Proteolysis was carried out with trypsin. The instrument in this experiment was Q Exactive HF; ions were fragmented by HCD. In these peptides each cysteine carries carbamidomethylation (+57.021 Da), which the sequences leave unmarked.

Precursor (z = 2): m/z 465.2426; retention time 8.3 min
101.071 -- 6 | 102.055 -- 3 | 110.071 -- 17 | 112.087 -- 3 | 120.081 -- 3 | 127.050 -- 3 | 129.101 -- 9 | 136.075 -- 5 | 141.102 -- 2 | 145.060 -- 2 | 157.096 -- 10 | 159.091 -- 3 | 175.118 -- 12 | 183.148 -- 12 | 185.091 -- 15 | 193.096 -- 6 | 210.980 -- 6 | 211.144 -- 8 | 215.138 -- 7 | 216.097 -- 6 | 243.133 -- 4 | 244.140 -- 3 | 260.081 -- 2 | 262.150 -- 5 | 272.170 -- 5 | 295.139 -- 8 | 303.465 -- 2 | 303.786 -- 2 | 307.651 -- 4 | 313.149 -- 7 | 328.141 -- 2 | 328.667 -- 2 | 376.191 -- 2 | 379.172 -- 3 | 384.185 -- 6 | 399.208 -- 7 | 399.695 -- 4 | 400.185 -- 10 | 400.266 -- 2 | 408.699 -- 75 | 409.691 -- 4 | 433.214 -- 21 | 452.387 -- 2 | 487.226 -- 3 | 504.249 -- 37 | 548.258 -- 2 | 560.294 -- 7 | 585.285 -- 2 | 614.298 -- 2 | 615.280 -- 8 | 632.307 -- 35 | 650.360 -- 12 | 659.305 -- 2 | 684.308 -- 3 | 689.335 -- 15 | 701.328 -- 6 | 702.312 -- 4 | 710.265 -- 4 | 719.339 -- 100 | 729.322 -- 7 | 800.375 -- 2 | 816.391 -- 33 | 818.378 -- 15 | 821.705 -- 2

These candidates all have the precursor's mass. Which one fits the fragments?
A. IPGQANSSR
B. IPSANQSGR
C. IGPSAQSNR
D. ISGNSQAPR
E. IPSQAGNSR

Selected: E, IPSQAGNSR.

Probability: 0.99
Labelled peaks:
175.118 y1
262.150 y2
376.191 y3
433.214 y4
504.249 y5
632.307 y6
719.339 y7
816.391 y8
408.699 y8++
211.144 b2
244.140 y2-H2O
487.226 y5-NH3
614.298 y6-H2O
615.280 y6-NH3
307.651 y6-H2O++
701.328 y7-H2O
702.312 y7-NH3
399.695 y8-H2O++
400.185 y8-NH3++
183.148 a2
157.096 int PS-CO
185.091 int PS
216.097 int SQ
295.139 int PSQ-H2O
313.149 int PSQ
384.185 int PSQA
101.071 immonium Q
112.087 immonium R-NH3